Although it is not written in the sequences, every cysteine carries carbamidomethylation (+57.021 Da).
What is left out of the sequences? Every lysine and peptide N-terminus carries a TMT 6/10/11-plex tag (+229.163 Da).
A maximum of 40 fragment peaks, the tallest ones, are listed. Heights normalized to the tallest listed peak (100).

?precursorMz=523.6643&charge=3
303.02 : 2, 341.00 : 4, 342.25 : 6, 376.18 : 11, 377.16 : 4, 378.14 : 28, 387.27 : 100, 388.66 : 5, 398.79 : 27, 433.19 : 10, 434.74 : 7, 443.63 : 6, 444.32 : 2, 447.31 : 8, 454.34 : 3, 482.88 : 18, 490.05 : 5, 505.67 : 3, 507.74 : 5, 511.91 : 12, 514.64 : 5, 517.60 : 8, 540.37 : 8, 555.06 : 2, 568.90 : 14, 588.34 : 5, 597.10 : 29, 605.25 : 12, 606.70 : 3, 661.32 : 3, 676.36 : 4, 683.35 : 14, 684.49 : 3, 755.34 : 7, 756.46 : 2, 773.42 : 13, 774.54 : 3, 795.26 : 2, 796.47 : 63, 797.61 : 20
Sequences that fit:
1. VIIQLPAN[+0.9840]GGK, firm, 99%
Modified residues: deamidation on N8 | Formula: C66[13C]8H127N15[15N]2O19 | Precursor mass error: +0.5 ppm | Cleavages seen: 8 of 10 | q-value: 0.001 | Source protein: Thrombospondin type-1 domain-containing protein 7A (Thsd7a, Q69ZU6) | Species: Mus musculus | Precursor neutral mass: 1567.971 Da | Order not shown by the fragments: V1-I3
Peaks accounted for: y1 = 376.18; y2 = 433.19; y4 = 605.25; y5 = 676.36; y6 = 773.42; y6(2+) = 387.27; y7(2+) = 443.63; y8(2+) = 507.74; b4 = 683.35; b5 = 796.47; b5(2+) = 398.79; b6(2+) = 447.31; b7(2+) = 482.88; b8(2+) = 540.37; b9(2+) = 568.90; b10(2+) = 597.10; y1 13C = 377.16; b4 13C = 684.49; y6 13C = 774.54; b5 13C = 797.61

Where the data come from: The study's record names Homo sapiens and Mus musculus. The sample: material: hippocampus; tmt channels: Ubqln2 knockout and wild type littermates mixed; method: TMT10-plex SPS-MS3, Orbitrap Fusion; fraction: 4. Proteins were digested with trypsin. The spectra were recorded with CID fragmentation. MS2 resolution: low (0.5 m/z tolerance).